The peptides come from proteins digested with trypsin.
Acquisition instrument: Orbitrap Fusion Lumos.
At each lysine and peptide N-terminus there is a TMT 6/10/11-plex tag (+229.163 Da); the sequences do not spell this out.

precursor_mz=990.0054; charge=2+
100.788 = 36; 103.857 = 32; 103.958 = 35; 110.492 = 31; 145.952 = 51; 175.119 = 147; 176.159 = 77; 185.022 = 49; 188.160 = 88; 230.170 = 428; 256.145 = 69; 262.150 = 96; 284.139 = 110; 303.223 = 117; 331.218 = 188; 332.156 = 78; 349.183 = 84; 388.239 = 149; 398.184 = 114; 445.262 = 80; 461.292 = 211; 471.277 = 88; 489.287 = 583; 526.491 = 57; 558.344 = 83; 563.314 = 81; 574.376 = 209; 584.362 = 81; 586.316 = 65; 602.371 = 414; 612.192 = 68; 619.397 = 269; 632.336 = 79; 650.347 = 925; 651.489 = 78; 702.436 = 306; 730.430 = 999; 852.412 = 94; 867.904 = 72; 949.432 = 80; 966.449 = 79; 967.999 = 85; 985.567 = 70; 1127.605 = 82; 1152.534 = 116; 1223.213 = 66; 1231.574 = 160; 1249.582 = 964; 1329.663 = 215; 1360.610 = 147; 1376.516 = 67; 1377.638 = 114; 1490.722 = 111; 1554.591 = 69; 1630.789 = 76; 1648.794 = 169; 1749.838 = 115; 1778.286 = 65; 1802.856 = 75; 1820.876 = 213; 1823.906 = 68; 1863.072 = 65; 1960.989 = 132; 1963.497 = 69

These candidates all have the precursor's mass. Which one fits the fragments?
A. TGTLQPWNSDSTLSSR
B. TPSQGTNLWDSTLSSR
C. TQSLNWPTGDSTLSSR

A (TGTLQPWNSDSTLSSR). Match counts for b and y ions: 19 for A, 8 for B and 8 for C.

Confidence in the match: very strong
Fragment annotation:
y1: 175.12
tag ion: 230.17
PW-CO internal: 256.15
y2: 262.15
PW internal: 284.14
a1: 303.22
b1: 331.22
y3-NH3: 332.16
y3: 349.18
b2: 388.24
PWN internal: 398.18
a3: 461.29
b3-H2O: 471.28
b3: 489.29
y5: 563.31
a4: 574.38
b4-H2O: 584.36
b4: 602.37
y6-H2O: 632.34
y6: 650.35
a5: 702.44
b5: 730.43
y8: 852.41
y9: 966.45
b8: 1127.61
y10: 1152.53
y11-H2O: 1231.57
y11: 1249.58
b10: 1329.66
y12-NH3: 1360.61
y12: 1377.64
y13: 1490.72
y15-H2O: 1630.79
y15: 1648.79